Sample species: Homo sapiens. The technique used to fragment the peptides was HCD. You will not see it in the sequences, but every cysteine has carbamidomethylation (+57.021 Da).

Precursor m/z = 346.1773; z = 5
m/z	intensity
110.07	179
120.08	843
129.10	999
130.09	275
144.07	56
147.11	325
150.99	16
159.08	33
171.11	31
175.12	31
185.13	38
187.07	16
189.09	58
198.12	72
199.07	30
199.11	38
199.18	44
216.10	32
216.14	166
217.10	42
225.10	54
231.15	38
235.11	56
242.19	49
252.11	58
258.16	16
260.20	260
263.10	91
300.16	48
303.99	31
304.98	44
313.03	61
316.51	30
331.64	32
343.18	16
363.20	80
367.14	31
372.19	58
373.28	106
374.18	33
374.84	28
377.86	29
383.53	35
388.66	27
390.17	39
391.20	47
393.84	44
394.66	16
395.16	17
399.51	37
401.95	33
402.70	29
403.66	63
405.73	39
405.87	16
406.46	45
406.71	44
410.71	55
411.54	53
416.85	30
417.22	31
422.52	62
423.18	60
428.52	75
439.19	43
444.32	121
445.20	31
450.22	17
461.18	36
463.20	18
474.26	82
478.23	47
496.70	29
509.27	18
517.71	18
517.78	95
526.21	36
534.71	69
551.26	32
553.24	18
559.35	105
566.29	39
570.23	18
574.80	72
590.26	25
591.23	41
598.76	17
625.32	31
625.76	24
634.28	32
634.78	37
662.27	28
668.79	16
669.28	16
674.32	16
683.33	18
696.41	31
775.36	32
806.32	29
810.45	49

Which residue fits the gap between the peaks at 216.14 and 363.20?
The gap comes to 147.06. The residue that fits is phenylalanine (F), residue mass 147.07.

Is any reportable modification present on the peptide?
No.

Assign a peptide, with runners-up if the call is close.
SKFDTNSHNHDALLK
ID confidence: 99%

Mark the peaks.
110.07 -> imm H; 120.08 -> imm F; 129.10 -> y1-H2O; 130.09 -> y1-NH3; 147.11 -> y1; 159.08 -> internal-DA-CO; 185.13 -> internal-AL; 187.07 -> internal-DA; 198.12 -> b2-H2O; 199.11 -> b2-NH3; 216.10 -> internal-TN; 216.14 -> b2; 225.10 -> internal-SH; 235.11 -> internal-FD-CO; 242.19 -> y2-H2O; 252.11 -> internal-HN; 260.20 -> y2; 263.10 -> internal-FD; 300.16 -> internal-DAL; 316.51 -> y8+++; 363.20 -> b3; 367.14 -> internal-NHD; 373.28 -> y3; 383.53 -> y10+++; 390.17 -> b10+++; 391.20 -> internal-KFD; 405.73 -> y7++; 417.22 -> y11+++; 428.52 -> b11+++; 444.32 -> y4; 474.26 -> y8++; 478.23 -> b4; 517.78 -> y9++; 559.35 -> y5; 574.80 -> y10++; 625.32 -> y11++; 668.79 -> b12-H2O++; 669.28 -> b12-NH3++; 674.32 -> y12-NH3++; 696.41 -> y6; 810.45 -> y7

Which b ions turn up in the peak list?
b2, b3, b4, b10 and b11.

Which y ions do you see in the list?
y1, y2, y3, y4, y5, y6, y7, y8, y9, y10 and y11.